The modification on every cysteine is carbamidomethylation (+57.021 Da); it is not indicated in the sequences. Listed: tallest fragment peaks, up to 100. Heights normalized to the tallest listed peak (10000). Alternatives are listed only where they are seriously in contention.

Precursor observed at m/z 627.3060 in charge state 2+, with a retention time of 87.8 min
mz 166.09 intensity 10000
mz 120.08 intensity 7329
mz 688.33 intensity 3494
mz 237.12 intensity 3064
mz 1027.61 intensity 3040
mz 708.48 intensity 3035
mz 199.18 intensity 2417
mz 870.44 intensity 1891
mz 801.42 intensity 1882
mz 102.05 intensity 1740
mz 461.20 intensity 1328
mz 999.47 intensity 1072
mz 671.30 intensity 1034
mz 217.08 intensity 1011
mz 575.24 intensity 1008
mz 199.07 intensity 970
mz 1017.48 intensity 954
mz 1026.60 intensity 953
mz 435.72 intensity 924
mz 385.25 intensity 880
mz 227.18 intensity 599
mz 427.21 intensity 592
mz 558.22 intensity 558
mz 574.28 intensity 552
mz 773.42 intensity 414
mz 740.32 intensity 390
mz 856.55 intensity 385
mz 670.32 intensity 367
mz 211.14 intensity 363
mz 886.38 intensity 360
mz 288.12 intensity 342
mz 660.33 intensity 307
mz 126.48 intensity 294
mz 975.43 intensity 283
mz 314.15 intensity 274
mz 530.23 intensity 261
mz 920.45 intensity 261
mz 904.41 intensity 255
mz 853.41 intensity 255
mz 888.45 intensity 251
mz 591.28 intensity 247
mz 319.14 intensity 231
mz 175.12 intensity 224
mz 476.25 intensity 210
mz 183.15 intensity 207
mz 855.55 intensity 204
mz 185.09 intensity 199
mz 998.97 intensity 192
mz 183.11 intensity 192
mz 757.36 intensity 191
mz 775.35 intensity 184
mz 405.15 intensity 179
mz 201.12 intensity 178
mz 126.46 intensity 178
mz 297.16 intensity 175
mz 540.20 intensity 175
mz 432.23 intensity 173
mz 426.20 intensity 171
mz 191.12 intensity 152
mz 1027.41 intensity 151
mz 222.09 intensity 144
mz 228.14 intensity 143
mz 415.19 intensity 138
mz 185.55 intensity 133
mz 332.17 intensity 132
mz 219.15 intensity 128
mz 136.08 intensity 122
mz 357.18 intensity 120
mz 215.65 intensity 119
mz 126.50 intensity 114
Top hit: IPSFENLSEAF, probability 0.99
Mods: none | Chemical formula: C58H84N12O19 | Monoisotopic mass: 1252.5976 Da | Precursor error: -0.1 ppm | Matched intensity: 64% | Residues whose order the peaks leave open: I1-P2, S3-E5
Fragment ions: immonium E = 102.05; immonium F = 120.08; y1 = 166.09; internal LS-H2O = 183.11; a2 = 183.15; internal PS = 185.09; internal SE-H2O = 199.07; internal LS = 201.12; b2 = 211.14; internal SE = 217.08; internal NL = 228.14; y2 = 237.12; internal SEA = 288.12; internal PSFE = 461.20; b5 = 574.28; b6-H2O = 670.32; b6-NH3 = 671.30; b6 = 688.33; a7 = 773.42; b7 = 801.42; b8-H2O = 870.44; b8 = 888.45; b9-H2O = 999.47; b9 = 1017.48

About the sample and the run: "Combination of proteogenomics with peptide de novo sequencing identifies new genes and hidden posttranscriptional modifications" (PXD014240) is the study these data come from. This sample is of Sordaria macrospora origin. The sample: strain: R19027 (wild type); genotype: wild type; genome: PRJNA391581; material: mycelium; time: 7 days; medium: BMM liquid medium; method: trypsin digestion, pH 8. Digestion was done with trypsin.